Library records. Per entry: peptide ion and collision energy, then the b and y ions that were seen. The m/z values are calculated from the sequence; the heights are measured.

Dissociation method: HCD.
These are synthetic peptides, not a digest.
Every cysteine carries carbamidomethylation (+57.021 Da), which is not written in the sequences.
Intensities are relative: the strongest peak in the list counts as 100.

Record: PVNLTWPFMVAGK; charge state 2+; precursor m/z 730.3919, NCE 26
147.113 → 10 [y_1];
197.128 → 67 [b_2];
204.134 → 19 [y_2];
275.171 → 33 [y_3];
311.171 → 100 [b_3];
424.255 → 47 [b_4];
505.280 → 7 [y_5];
525.303 → 32 [b_5];
632.331 → 3 [y_11(2+)];
652.349 → 5 [y_6];
711.382 → 18 [b_6];
749.401 → 92 [y_7];
935.481 → 50 [y_8];
955.504 → 3 [b_8];
1036.528 → 53 [y_9];
1086.544 → 4 [b_9];
1149.613 → 14 [y_10];
1185.613 → 2 [b_10];
1263.655 → 39 [y_11];
1362.724 → 5 [y_12]

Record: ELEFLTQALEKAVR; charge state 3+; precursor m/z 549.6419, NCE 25
175.119 → 1 [y_1];
243.134 → 10 [b_2];
274.187 → 1 [y_2];
301.685 → 1 [y_5(2+)];
345.224 → 2 [y_3];
358.227 → 2 [y_6(2+)];
372.177 → 4 [b_3];
393.745 → 5 [y_7(2+)];
457.775 → 14 [y_8(2+)];
473.319 → 2 [y_4];
508.298 → 100 [y_9(2+)];
519.245 → 1 [b_4];
564.840 → 86 [y_10(2+)];
602.362 → 2 [y_5];
638.375 → 85 [y_11(2+)];
702.896 → 64 [y_12(2+)];
759.438 → 2 [y_13(2+)];
786.483 → 5 [y_7];
914.542 → 2 [y_8];
1015.589 → 2 [y_9]

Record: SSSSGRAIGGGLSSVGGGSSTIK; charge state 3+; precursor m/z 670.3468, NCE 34
147.113 → 9 [y_1];
175.071 → 10 [b_2];
260.197 → 6 [y_2];
361.245 → 5 [y_3];
403.224 → 2 [y_9(2+)];
448.277 → 5 [y_4];
459.225 → 7 [b_11(2+)];
515.767 → 4 [b_12(2+)];
535.309 → 3 [y_5];
559.283 → 3 [b_13(2+)];
562.258 → 3 [b_6];
592.330 → 6 [y_6];
633.295 → 5 [b_7];
649.352 → 19 [y_7];
706.373 → 100 [y_8];
746.379 → 12 [b_8];
803.401 → 4 [b_9];
805.441 → 17 [y_9];
860.422 → 5 [b_10];
874.469 → 4 [y_20(2+)];
892.473 → 15 [y_10];
917.444 → 42 [b_11];
917.984 → 4 [y_21(2+)];
961.500 → 2 [y_22(2+)];
979.505 → 14 [y_11];
1030.528 → 14 [b_12];
1117.560 → 5 [b_13];
1204.592 → 6 [b_14]

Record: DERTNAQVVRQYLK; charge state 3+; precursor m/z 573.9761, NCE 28
147.113 → 42 [y_1];
245.077 → 2 [b_2];
260.197 → 10 [y_2];
308.638 → 2 [b_5(2+)];
344.156 → 7 [b_6(2+)];
401.178 → 2 [b_3];
403.748 → 2 [y_6(2+)];
408.186 → 8 [b_7(2+)];
423.260 → 1 [y_3];
453.282 → 3 [y_7(2+)];
457.720 → 3 [b_8(2+)];
517.311 → 2 [y_8(2+)];
551.319 → 2 [y_4];
552.830 → 2 [y_9(2+)];
585.305 → 7 [b_10(2+)];
616.269 → 7 [b_5];
649.334 → 35 [b_11(2+)];
660.375 → 8 [y_11(2+)];
687.306 → 7 [b_6];
707.420 → 5 [y_5];
730.866 → 66 [b_12(2+)];
787.408 → 100 [b_13(2+)];
806.488 → 8 [y_6];
815.364 → 9 [b_7];
905.557 → 5 [y_7];
914.433 → 2 [b_8];
1033.615 → 2 [y_8]

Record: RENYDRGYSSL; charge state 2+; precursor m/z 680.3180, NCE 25
132.102 → 3 [y_1];
219.134 → 13 [y_2];
286.151 → 8 [b_2];
306.166 → 10 [y_3];
400.194 → 6 [b_3];
417.696 → 16 [b_6(2+)];
446.207 → 4 [b_7(2+)];
527.739 → 8 [b_8(2+)];
571.255 → 10 [b_9(2+)];
614.771 → 18 [b_10(2+)];
678.284 → 100 [b_5];
682.352 → 89 [y_6];
1203.528 → 11 [y_10]

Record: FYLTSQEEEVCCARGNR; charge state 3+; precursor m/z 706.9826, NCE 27
175.119 → 2 [y_1];
311.139 → 29 [b_2];
346.183 → 1 [y_3];
424.223 → 5 [b_3];
447.195 → 2 [y_7(2+)];
496.729 → 2 [y_8(2+)];
525.271 → 2 [b_4];
561.251 → 4 [y_9(2+)];
612.303 → 1 [b_5];
625.772 → 8 [y_10(2+)];
690.293 → 14 [y_11(2+)];
754.322 → 13 [y_12(2+)];
797.839 → 48 [y_13(2+)];
848.362 → 90 [y_14(2+)];
887.382 → 1 [b_14(2+)];
904.904 → 100 [y_15(2+)];
986.436 → 11 [y_16(2+)]

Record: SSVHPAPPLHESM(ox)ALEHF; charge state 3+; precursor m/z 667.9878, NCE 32
166.086 → 3 [y_1];
175.071 → 4 [b_2];
290.148 → 2 [b_6(2+)];
303.145 → 61 [y_2];
338.674 → 13 [b_7(2+)];
387.201 → 6 [b_8(2+)];
411.199 → 72 [b_4];
432.188 → 11 [y_3];
508.251 → 5 [b_5];
512.272 → 13 [b_10(2+)];
545.272 → 4 [y_4];
558.743 → 14 [y_9(2+)];
576.793 → 11 [b_11(2+)];
579.289 → 34 [b_6];
615.285 → 1 [y_10(2+)];
616.309 → 9 [y_5];
620.309 → 5 [b_12(2+)];
663.811 → 8 [y_11(2+)];
676.341 → 8 [b_7];
693.827 → 10 [b_13(2+)];
712.337 → 100 [y_12(2+)];
729.346 → 18 [b_14(2+)];
747.856 → 8 [y_13(2+)];
763.344 → 3 [y_6];
785.888 → 7 [b_15(2+)];
796.382 → 22 [y_14(2+)];
850.376 → 21 [y_7];
864.912 → 2 [y_15(2+)];
886.478 → 38 [b_9];
979.419 → 15 [y_8];
1023.537 → 2 [b_10];
1116.478 → 8 [y_9];
1152.580 → 1 [b_11];
1229.562 → 2 [y_10];
1326.615 → 7 [y_11];
1423.667 → 4 [y_12]

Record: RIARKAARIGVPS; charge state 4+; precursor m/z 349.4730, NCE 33
106.050 → 1 [y_1];
203.103 → 17 [y_2];
249.169 → 7 [b_4(2+)];
270.192 → 1 [b_2];
308.539 → 18 [b_8(3+)];
313.216 → 2 [b_5(2+)];
341.230 → 2 [b_3];
346.233 → 3 [b_9(3+)];
348.735 → 1 [b_6(2+)];
365.240 → 100 [b_10(3+)];
384.254 → 3 [b_7(2+)];
398.263 → 17 [b_11(3+)];
462.304 → 2 [b_8(2+)];
497.331 → 2 [b_4];
518.846 → 1 [b_9(2+)];
547.357 → 18 [b_10(2+)]

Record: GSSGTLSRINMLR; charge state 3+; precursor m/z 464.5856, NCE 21
145.061 → 14 [b_2];
175.119 → 2 [y_1];
401.739 → 1 [y_6(2+)];
445.255 → 13 [y_7(2+)];
501.797 → 24 [y_8(2+)];
552.321 → 21 [y_9(2+)];
580.832 → 44 [y_10(2+)];
624.348 → 100 [y_11(2+)];
646.370 → 1 [y_5]

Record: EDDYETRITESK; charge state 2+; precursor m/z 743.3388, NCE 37
147.113 → 58 [y_1];
234.145 → 100 [y_2];
245.077 → 11 [b_2];
360.104 → 21 [b_3];
363.187 → 9 [y_3];
417.738 → 5 [y_7(2+)];
464.235 → 15 [y_4];
523.167 → 6 [b_4];
563.791 → 20 [y_9(2+)];
577.319 → 8 [y_5];
621.304 → 11 [y_10(2+)];
678.818 → 8 [y_11(2+)];
733.420 → 12 [y_6];
834.468 → 48 [y_7];
909.358 → 17 [b_7];
963.511 → 38 [y_8];
1022.443 → 3 [b_8];
1123.490 → 12 [b_9];
1126.574 → 29 [y_9];
1241.601 → 16 [y_10];
1252.533 → 23 [b_10];
1356.628 → 5 [y_11]

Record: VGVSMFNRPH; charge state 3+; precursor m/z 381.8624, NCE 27
156.077 → 8 [y_1];
157.097 → 39 [b_2];
253.130 → 12 [y_2];
256.166 → 1 [b_3];
262.140 → 1 [y_4(2+)];
335.675 → 16 [y_5(2+)];
343.198 → 1 [b_4];
401.195 → 23 [y_6(2+)];
409.231 → 7 [y_3];
444.711 → 64 [y_7(2+)];
494.245 → 8 [y_8(2+)];
494.755 → 4 [b_9(2+)];
522.756 → 27 [y_9(2+)];
523.274 → 57 [y_4];
670.342 → 100 [y_5];
735.349 → 1 [b_7];
801.382 → 30 [y_6];
888.414 → 69 [y_7]

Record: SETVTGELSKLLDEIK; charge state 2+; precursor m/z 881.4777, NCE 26
147.113 → 45 [y_1];
217.082 → 24 [b_2];
260.197 → 55 [y_2];
318.130 → 60 [b_3];
389.239 → 58 [y_3];
417.198 → 24 [b_4];
504.266 → 32 [y_4];
518.246 → 27 [b_5];
617.350 → 27 [y_5];
622.858 → 7 [y_11(2+)];
673.382 → 58 [y_12(2+)];
687.362 → 8 [b_13(2+)];
704.310 → 16 [b_7];
722.917 → 40 [y_13(2+)];
730.435 → 34 [y_6];
751.883 → 19 [b_14(2+)];
773.440 → 100 [y_14(2+)];
817.394 → 20 [b_8];
858.529 → 20 [y_7];
945.562 → 69 [y_8];
1058.646 → 49 [y_9];
1145.605 → 17 [b_11];
1187.688 → 26 [y_10];
1244.710 → 90 [y_11];
1258.689 → 17 [b_12];
1345.757 → 98 [y_12];
1373.716 → 35 [b_13];
1444.826 → 8 [y_13];
1502.758 → 25 [b_14];
1615.843 → 9 [b_15]

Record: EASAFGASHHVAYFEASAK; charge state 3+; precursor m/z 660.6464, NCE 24
147.113 → 8 [y_1];
201.087 → 21 [b_2];
288.119 → 11 [b_3];
359.156 → 6 [b_4];
376.219 → 6 [y_4];
408.200 → 8 [y_7(2+)];
506.225 → 4 [b_5];
547.754 → 4 [b_11(2+)];
630.312 → 6 [y_11(2+)];
652.330 → 24 [y_6];
673.828 → 10 [y_12(2+)];
709.347 → 14 [y_13(2+)];
737.857 → 100 [y_14(2+)];
811.392 → 75 [y_15(2+)];
815.393 → 18 [y_7];
846.910 → 25 [y_16(2+)];
886.430 → 16 [y_8];
890.426 → 83 [y_17(2+)];
1122.558 → 6 [y_10]